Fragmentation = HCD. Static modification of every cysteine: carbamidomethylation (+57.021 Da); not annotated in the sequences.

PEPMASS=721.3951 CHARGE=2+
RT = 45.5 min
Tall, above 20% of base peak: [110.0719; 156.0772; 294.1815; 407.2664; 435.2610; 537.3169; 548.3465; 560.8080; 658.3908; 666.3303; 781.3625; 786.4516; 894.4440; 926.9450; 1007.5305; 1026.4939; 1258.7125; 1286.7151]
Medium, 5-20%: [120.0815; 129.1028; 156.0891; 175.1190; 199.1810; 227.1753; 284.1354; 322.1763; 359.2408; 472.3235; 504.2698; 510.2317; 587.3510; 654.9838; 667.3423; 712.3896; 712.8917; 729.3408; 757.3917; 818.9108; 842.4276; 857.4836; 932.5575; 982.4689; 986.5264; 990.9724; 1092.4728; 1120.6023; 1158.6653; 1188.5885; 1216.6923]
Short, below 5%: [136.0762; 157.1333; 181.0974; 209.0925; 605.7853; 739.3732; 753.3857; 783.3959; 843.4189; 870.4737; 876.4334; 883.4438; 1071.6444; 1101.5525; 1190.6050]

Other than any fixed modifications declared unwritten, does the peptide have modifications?
Reportable modification: yes; cyclisation to pyroglutamate on the N-terminus.

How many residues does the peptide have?
The peptide has 13 residues.

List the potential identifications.
(-17.03)-QPLLLLDRPEGAH 99%

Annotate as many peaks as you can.
ion	m/z
imm(H)	110.07
y(1)	156.08
a(2)	181.10
int. LL-CO	199.18
b(2)	209.09
int. LL	227.18
y(3)	284.14
a(3)	294.18
b(3)	322.18
a(4)	407.27
b(4)	435.26
y(9)++	504.27
y(5)	510.23
b(5)	548.35
y(10)++	560.81
y(6)	666.33
precursor-H2O++	712.39
precursor-H2O++ iso1	712.89
y(7)	781.36
y(8)-H2O	876.43
y(8)	894.44
b(8)	932.56
y(9)	1007.53
y(10)	1120.60
b(10)	1158.67
a(12)	1258.71
b(12)	1286.72

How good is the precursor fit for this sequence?
Error in ppm: +2.2 (calculated m/z 721.3935).

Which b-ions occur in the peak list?
b2, b3, b4, b5, b8, b10 and b12.

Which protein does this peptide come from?
Dapper homolog 2 (DACT2, Q5SW24), residues 513 to 525.

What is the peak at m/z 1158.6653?
The m/z 1158.6653 peak is b(10), meaning the first 10 residues (QPLLLLDRPE), charge 1+.